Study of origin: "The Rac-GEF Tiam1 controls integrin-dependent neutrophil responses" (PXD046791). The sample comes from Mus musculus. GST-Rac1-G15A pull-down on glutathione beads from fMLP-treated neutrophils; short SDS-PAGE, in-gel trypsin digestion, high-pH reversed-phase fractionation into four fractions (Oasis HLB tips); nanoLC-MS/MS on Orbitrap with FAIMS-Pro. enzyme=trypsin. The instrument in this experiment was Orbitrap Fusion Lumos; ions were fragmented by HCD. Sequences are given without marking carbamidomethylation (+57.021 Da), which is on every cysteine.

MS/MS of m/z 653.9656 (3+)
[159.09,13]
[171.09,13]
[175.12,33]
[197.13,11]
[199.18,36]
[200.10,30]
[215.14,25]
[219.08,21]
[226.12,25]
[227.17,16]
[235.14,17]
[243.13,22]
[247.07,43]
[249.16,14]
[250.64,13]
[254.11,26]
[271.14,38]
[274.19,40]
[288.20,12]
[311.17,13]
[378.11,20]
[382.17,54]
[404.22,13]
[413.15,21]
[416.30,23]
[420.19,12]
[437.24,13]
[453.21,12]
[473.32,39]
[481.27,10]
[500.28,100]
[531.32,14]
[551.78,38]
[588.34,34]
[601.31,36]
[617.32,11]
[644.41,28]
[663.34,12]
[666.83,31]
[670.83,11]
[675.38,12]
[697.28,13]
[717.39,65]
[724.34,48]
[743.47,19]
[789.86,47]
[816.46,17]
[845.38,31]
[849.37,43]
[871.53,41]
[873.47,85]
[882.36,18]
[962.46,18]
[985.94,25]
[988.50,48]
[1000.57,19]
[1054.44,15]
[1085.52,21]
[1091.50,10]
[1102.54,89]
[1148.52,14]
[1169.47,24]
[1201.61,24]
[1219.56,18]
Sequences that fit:
* [-18.0106]-EAAQMDMVNDGVEDLRGK (confidence 75%)
Precursor neutral mass: 1958.875 Da
Ion assignments: [(473.32, "y4"), (588.34, "y5"), (717.39, "y6"), (816.46, "y7"), (873.47, "y8"), (437.24, "y8^2+"), (988.50, "y9"), (1102.54, "y10"), (551.78, "y10^2+"), (1201.61, "y11"), (601.31, "y11^2+"), (666.83, "y12^2+"), (724.34, "y13^2+"), (789.86, "y14^2+"), (254.11, "b3"), (382.17, "b4"), (1085.52, "y10-NH3"), (845.38, "y15-NH3^2+"), (226.12, "a3"), (200.10, "AQ internal"), (219.08, "MD-CO internal"), (247.07, "MD internal"), (271.14, "AAQ internal"), (378.11, "MDM internal")]